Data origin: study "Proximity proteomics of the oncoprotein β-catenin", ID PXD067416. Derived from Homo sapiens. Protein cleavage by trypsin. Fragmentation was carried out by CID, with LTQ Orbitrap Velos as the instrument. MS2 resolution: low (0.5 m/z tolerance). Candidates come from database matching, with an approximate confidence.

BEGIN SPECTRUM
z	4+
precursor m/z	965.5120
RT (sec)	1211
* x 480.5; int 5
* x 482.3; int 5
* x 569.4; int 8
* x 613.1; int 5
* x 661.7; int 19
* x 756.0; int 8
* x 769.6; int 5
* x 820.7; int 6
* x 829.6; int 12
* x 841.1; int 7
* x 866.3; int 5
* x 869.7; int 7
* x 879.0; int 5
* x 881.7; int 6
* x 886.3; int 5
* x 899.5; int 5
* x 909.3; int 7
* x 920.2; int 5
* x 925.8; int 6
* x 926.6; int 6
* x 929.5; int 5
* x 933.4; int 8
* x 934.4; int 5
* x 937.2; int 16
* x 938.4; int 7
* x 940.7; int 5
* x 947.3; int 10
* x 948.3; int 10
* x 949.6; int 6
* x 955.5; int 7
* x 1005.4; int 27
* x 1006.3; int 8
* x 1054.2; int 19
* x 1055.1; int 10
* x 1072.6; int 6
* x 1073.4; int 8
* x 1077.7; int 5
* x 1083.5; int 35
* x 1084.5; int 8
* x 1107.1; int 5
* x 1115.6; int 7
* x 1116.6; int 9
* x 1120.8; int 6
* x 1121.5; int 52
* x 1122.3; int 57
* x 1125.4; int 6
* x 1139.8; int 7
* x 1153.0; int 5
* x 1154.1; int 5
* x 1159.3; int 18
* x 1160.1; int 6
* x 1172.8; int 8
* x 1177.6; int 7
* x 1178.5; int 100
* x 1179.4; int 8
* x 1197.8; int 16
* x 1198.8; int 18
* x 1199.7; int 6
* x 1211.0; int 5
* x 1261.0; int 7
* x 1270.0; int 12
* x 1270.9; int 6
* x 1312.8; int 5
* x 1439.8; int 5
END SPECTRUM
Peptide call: GGNVGINSFGFGGSNVHIILRPNTQPPPAPAPHATLPR as its M+1 isotope, 0.45; GGN[+0.9840]VGINSFGFGGSNVHIILRPNTQPPPAPAPHATLPR, 0.20; GGNVGIN[+0.9840]SFGFGGSNVHIILRPNTQPPPAPAPHATLPR, 0.10; GGNVGINSFGFGGSN[+0.9840]VHIILRPNTQPPPAPAPHATLPR, 0.10; another sequence or form, 0.15
Protein: Fatty acid synthase (FASN, P49327)
Location: 385-422
Interpreted peaks (best match):
y13^2	661.7
y27^3	937.2
y30^3	1054.2
y20^2	1072.6
y22^2	1197.8